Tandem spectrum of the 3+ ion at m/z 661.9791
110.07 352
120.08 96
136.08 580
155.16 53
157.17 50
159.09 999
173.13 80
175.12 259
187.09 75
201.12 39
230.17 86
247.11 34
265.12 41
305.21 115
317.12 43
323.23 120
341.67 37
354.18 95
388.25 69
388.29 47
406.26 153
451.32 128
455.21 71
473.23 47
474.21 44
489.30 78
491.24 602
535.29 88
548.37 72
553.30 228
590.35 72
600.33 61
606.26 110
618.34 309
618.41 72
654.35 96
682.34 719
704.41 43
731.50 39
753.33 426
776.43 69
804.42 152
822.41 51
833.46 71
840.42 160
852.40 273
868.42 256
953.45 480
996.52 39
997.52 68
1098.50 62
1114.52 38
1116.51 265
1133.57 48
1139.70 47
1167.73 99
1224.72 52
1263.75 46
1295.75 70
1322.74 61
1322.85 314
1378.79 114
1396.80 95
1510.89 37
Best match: [+304.2071]-TM[+15.9949]EWYTVFDH[+15.9949]YR
Match confidence: tentative
Fragment annotation:
y1: 175.12
y3: 491.24
y4: 606.26
y5: 753.33
y6: 852.40
y7: 953.45
y8: 1116.51
b1: 406.26
b2: 553.30
b3: 682.34
b4: 868.42
y3-H2O: 473.23
y3-NH3: 474.21
y8-H2O: 1098.50
b2-CH4SO: 489.30
b2-H2O: 535.29
b3-CH4SO: 618.34
b4-CH4SO: 804.42
b6-H2O: 1114.52
a3: 654.35
a4: 840.42
internal TV-CO: 173.13
internal TV: 201.12
internal YT-H2O: 247.11
internal YT: 265.12
internal H[+15.9949]Y: 317.12
H immonium: 110.07
F immonium: 120.08
Y immonium: 136.08
W immonium: 159.09
cleaved tag: 305.21

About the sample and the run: This sample is of Python bivittatus origin. Proteins were digested with trypsin. Instrument of acquisition: Q Exactive HF-X. These are deconvoluted peaks, so an ion of higher charge, the precursor included, can appear at its 1+ m/z.